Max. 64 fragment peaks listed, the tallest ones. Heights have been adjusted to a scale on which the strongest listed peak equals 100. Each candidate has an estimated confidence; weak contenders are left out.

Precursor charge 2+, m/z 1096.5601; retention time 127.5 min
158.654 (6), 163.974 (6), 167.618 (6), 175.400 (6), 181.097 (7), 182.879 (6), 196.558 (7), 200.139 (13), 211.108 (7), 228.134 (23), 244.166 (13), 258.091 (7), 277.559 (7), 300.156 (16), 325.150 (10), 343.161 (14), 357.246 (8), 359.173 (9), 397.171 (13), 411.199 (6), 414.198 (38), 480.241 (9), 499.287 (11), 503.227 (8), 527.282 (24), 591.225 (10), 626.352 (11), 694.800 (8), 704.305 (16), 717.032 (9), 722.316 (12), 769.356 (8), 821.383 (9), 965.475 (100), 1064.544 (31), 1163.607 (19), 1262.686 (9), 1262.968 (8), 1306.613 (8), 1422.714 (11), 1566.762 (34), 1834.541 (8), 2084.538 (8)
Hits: {"NLDALVGSC(+57.02)VVVPC(+57.02)SYTLPK": "confident, 99%"}
Matched intensity: 73%; Backbone bonds with an ion: 12 of 19; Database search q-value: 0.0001; Observed mass: 2191.106 Da
Peaks accounted for:
158.654 6 unknown
163.974 6 unknown
167.618 6 unknown
175.400 6 unknown
181.097 7 unknown
182.879 6 unknown
196.558 7 unknown
200.139 13 a2
211.108 7 b2-NH3
228.134 23 b2
244.166 13 y2
258.091 7 internal PC(+57.02)
277.559 7 unknown
300.156 16 internal LDA
325.150 10 b3-H2O
343.161 14 b3
357.246 8 y3
359.173 9 internal C(+57.02)VV
397.171 13 b4-NH3
411.199 6 unknown
414.198 38 b4
480.241 9 unknown
499.287 11 a5
503.227 8 unknown
527.282 24 b5
591.225 10 unknown
626.352 11 b6
694.800 8 unknown
704.305 16 unknown
717.032 9 unknown
722.316 12 internal PC(+57.02)SYTL
769.356 8 unknown
821.383 9 unknown
965.475 100 y8
1064.544 31 y9
1163.607 19 y10
1262.686 9 y11
1262.968 8 unknown
1306.613 8 unknown
1422.714 11 y12
1566.762 34 y14
1834.541 8 unknown
2084.538 8 unknown

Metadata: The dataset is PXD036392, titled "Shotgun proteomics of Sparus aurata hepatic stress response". The biological material was derived from Sparus aurata. Label-free shotgun proteomics of gilthead seabream liver to characterise the hepatic stress response. Three separate trials (overcrowding, repeated net handling with air exposure, and hypoxia) each compared a control group with a challenged group in triplicate tanks, with two fish sampled per tank. Digested with trypsin. The instrument used was Q Exactive.